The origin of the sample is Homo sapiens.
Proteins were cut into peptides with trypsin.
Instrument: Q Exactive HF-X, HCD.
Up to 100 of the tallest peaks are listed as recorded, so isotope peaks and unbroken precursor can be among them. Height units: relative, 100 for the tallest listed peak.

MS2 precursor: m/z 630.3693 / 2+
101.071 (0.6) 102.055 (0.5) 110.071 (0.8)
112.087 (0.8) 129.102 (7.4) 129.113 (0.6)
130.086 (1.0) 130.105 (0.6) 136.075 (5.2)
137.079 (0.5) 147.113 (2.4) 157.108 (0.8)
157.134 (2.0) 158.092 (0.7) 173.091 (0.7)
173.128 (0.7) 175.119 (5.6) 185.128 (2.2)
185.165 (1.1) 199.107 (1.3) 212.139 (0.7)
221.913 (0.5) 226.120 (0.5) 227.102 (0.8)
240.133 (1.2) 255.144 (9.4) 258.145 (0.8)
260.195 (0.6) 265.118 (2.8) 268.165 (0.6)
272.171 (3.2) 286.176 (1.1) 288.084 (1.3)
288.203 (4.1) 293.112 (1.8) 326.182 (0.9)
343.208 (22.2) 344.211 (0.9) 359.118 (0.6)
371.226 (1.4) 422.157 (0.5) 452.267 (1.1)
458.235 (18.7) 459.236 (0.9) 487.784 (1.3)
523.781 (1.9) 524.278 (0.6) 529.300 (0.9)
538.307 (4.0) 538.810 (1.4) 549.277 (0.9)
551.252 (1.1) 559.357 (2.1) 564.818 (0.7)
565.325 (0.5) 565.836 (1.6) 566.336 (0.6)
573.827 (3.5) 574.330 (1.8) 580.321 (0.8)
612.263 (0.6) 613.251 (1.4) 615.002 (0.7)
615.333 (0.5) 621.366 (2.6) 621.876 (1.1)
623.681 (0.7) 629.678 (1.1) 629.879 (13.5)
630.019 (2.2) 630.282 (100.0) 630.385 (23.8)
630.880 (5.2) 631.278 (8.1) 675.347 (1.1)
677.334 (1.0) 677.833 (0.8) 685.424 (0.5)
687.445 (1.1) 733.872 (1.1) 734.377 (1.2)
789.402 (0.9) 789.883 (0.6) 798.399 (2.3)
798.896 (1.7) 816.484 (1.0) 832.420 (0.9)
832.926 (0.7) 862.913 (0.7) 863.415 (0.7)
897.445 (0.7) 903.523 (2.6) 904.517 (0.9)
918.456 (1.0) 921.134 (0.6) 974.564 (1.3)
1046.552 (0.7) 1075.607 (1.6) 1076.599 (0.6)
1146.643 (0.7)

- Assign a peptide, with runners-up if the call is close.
  IATASEKGTLIR - confident, 99%

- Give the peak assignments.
  175.119 is y1, 288.203 is y2, 538.307 is y10 2+, 573.827 is y11 2+, 903.523 is y8, 621.366 is precursor-H2O 2+, 185.128 is b2, 559.357 is y5, 157.134 is a2, 574.330 is y11 2+ M+1, 1075.607 is y10, 538.810 is y10 2+ M+1, 974.564 is y9, 487.784 is y9 2+, 286.176 is b3, 452.267 is y8 2+, 687.445 is y6, 529.300 is y10-H2O 2+, 112.087 is Imm-R-NH3, 157.108 is y1-H2O, 564.818 is y11-H2O 2+, 158.092 is y1-NH3, 1146.643 is y11, 268.165 is b3-H2O, 129.113 is Imm-R, 102.055 is Imm-E, 565.325 is y11-H2O 2+ M+1

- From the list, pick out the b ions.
  b2 and b3.

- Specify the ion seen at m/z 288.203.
  The annotation at m/z 288.203 is y2, which stands for the last 2 residues (IR), charge 1+.

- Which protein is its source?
  WD repeat domain phosphoinositide-interacting protein 3 (WDR45B, Q5MNZ6), residues 200 to 211.

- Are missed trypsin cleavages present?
  The sequence shows 1: after K7.